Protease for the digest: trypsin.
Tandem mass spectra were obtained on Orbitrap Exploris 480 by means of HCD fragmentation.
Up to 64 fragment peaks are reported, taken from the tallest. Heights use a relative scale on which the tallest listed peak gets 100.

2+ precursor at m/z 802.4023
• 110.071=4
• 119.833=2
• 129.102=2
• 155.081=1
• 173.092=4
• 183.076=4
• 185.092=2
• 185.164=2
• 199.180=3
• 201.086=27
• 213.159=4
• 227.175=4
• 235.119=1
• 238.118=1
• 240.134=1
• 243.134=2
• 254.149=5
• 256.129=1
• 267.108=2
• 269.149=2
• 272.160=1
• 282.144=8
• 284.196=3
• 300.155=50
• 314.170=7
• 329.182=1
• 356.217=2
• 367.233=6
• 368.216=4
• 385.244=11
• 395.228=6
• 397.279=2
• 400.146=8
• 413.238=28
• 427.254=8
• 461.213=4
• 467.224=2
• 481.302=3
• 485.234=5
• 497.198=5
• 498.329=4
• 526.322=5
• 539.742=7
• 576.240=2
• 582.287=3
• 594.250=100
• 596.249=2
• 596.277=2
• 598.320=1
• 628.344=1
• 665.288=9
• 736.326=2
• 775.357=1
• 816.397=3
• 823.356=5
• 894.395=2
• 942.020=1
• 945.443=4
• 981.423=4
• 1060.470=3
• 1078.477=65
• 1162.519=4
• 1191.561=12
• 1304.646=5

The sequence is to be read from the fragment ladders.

In neutral form, the 2+ precursor at m/z 802.4023 has a mass of 1602.790 Da.

Reading from the C-terminal end, the y series starts at water plus a proton (19.018):
y ion 400.146: +381.128 = residues not identified by this step
y ion 497.198: +97.052 = P
y ion 594.250: +97.052 = P
y ion 665.288: +71.038 = A
y ion 736.326: +71.038 = A
y ion 823.356: +87.030 = S
y ion 894.395: +71.039 = A
y ion 981.423: +87.028 = S
y ion 1078.477: +97.054 = P
y ion 1191.561: +113.084 = L/I
y ion 1304.646: +113.085 = L/I
Gap from the last y ion to MH+: 299.15 = maybe L/I + W; order not shown

b ladder from the N-terminus, baseline proton = 1.007:
b2 201.086: +200.079 = maybe A + E; order not shown
b3 300.155: +99.069 = V
b4 413.238: +113.083 = L/I
b5 526.322: +113.084 = L/I

So far the sequence reads [200.079]VLLPSASAAPP[381.128], with masses in place of the unread parts. I and L are not distinguished.

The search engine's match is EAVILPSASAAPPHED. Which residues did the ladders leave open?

200.079 = EA (calculated 200.080)
381.128 = HED (calculated 381.128)
Its calculated mass is 1602.789 Da, and the precursor gives 1602.790.

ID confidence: very strong
Assigned peaks:
y5: 594.250
y11: 1078.477
b3: 300.155
b4: 413.238
b2: 201.086
y12: 1191.561
a4: 385.244
y6: 665.288
b3-H2O: 282.144
y3: 400.146
y11(2+): 539.742
b4-H2O: 395.228
y4: 497.198
y13: 1304.646
y8: 823.356
b5: 526.322
int PSASAA: 485.234
immonium H: 110.071
y10: 981.423
a2: 173.092
b2-H2O: 183.076
int IL: 227.175
int PPHE: 461.213
a5: 498.329
int VI: 213.159
int AVI: 284.196
int IL-CO: 199.180
y11-H2O: 1060.470
y9: 894.395
int VI-CO: 185.164
y7: 736.326
int HE: 267.108
int AVIL: 397.279
int PS: 185.092
y5-H2O: 576.240
int PSA-H2O: 238.118
a3: 272.160
int PH: 235.119
int PSA: 256.129
int AAP: 240.134